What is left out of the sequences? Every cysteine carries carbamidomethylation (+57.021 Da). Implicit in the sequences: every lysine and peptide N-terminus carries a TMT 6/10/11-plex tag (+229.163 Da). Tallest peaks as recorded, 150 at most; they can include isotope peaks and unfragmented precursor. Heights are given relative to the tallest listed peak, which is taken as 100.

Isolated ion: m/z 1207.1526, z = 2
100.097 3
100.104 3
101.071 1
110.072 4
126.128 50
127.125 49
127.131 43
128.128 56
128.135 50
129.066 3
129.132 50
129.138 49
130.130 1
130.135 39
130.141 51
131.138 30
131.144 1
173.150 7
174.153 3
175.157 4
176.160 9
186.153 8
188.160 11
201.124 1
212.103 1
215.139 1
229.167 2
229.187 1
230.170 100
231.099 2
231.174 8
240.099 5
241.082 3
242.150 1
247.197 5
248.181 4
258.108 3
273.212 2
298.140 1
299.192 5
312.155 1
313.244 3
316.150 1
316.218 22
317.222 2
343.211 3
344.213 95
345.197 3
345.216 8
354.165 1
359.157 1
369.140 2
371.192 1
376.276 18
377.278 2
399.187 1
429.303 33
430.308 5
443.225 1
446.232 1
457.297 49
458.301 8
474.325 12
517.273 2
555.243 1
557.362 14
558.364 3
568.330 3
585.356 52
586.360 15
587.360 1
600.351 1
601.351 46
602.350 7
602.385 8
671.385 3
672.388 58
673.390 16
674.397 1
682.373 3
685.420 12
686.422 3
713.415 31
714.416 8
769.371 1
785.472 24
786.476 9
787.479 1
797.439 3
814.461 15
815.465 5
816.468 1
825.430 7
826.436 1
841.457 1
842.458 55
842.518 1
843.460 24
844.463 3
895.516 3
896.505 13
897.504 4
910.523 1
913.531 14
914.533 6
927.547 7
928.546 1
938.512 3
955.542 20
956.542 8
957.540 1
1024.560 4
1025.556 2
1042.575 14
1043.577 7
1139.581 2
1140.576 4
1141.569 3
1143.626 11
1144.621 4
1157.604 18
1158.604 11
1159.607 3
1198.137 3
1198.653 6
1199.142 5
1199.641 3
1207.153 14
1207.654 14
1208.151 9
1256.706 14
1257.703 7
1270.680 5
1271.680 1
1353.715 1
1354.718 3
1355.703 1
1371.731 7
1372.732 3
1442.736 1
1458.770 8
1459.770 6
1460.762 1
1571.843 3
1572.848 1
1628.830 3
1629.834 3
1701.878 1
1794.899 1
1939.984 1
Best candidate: NLQQEISDLTEQIAE[-18.0106]GGK, 0.85
Mods: dehydration on E15
Monoisotopic mass: 2412.2902 Da
Error: +0.2 ppm
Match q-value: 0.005
Observed mass: 2412.291 Da
Assignments:
101.071  Q immonium
126.128  tag reporter
127.125  tag reporter
127.131  tag reporter
128.128  tag reporter
128.135  tag reporter
129.132  tag reporter
129.138  tag reporter
130.130  tag reporter
130.135  tag reporter
130.141  tag reporter
131.138  tag reporter
131.144  tag reporter
201.124  internal IS
215.139  internal LT
230.170  cleaved tag
231.099  internal TE
231.174  cleaved tag isotope
240.099  internal AE[-18.0106]G
242.150  internal LQ
258.108  internal QE
298.140  internal ISD-18
316.150  internal ISD
316.218  a1
317.222  a1 isotope
344.213  b1
345.216  b1 isotope
359.157  internal TEQ
371.192  internal QEI
376.276  y1
377.278  y1 isotope
429.303  a2
430.308  a2 isotope
457.297  b2
458.301  b2 isotope
557.362  a3
558.364  a3 isotope
568.330  b3-17
585.356  b3
586.360  b3 isotope
587.360  b3 2nd isotope
601.351  y4
602.350  y4 isotope
672.388  y5
673.390  y5 isotope
674.397  y5 2nd isotope
685.420  a4
686.422  a4 isotope
713.415  b4
714.416  b4 isotope
785.472  y6
786.476  y6 isotope
787.479  y6 2nd isotope
814.461  a5
815.465  a5 isotope
816.468  a5 2nd isotope
825.430  b5-17
826.436  b5-17 isotope
842.458  b5
843.460  b5 isotope
844.463  b5 2nd isotope
895.516  y7-18
896.505  y7-17
897.504  y7-17 isotope
913.531  y7
914.533  y7 isotope
927.547  a6
928.546  a6 isotope
938.512  b6-17
955.542  b6
956.542  b6 isotope
957.540  b6 2nd isotope
1024.560  b7-18
1025.556  b7-18 isotope
1042.575  b7
1043.577  b7 isotope
1139.581  b8-18
1140.576  b8-17
1143.626  y9
1144.621  y9 isotope
1157.604  b8
1158.604  b8 isotope
1159.607  b8 2nd isotope
1198.137  prec-18(2+)
1207.153  prec(2+)
1207.654  prec(2+) isotope
1208.151  prec(2+) 2nd isotope
1256.706  y10
1257.703  y10 isotope
1270.680  b9
1271.680  b9 isotope
1353.715  b10-18
1354.718  b10-17
1371.731  b10
1372.732  b10 isotope
1458.770  y12
1459.770  y12 isotope
1460.762  y12 2nd isotope
1571.843  y13
1572.848  y13 isotope
1628.830  b12
1629.834  b12 isotope
1939.984  y16-17

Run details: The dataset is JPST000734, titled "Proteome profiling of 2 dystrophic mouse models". Sampled organism(s): Mus musculus. The sample: strain: C57BL/6 background; material: tibialis anterior muscle; health: mixed: healthy and Duchenne muscular dystrophy models; multiplexed genotypes: wild type, mdx, mdx52 (3 mice each); fraction: IEF fraction 26. The proteins were cleaved with trypsin. The mass spectrometer used was Q Exactive, with HCD as the fragmentation method.